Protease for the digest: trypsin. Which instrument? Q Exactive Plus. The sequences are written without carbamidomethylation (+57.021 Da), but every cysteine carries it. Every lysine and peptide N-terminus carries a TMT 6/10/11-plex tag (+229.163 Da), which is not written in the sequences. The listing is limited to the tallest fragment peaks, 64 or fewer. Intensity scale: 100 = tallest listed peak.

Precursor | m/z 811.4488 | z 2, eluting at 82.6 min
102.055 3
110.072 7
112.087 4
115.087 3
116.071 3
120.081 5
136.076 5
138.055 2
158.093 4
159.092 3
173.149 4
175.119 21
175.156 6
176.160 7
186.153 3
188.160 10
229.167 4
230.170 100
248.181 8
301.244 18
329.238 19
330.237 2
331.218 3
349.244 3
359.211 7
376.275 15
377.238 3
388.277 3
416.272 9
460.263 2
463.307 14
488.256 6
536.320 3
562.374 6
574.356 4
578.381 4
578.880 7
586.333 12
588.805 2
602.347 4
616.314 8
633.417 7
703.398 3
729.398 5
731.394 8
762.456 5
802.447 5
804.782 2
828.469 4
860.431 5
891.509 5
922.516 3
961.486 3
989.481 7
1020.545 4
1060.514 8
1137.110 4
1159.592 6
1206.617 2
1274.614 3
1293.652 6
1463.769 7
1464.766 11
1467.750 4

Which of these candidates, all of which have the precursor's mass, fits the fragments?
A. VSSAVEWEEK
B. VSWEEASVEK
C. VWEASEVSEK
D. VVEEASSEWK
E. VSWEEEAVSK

The answer is VSWEEEAVSK, option E. Matches among the b and y ions: 6 for A, 11 for B, 3 for C, 3 for D and 17 for E.

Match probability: 99%
Assignments: {"376.275": "y(1) +K", "463.307": "y(2) +S", "562.374": "y(3) +V", "633.417": "y(4) +A", "762.456": "y(5) +E", "891.509": "y(6) +E", "1020.545": "y(7) +E", "1206.617": "y(8) +W", "1293.652": "y(9) +S", "329.238": "b(1) +V", "416.272": "b(2) +S", "602.347": "b(3) +W", "731.394": "b(4) +E", "860.431": "b(5) +E", "989.481": "b(6) +E", "1060.514": "b(7) +A", "1159.592": "b(8) +V", "301.244": "a(1)", "388.277": "a(2)", "574.356": "a(3)", "703.398": "a(4)", "961.486": "a(6)", "802.447": "parent-H2O^2", "102.055": "imm E", "159.092": "imm W", "230.170": "cleaved tag"}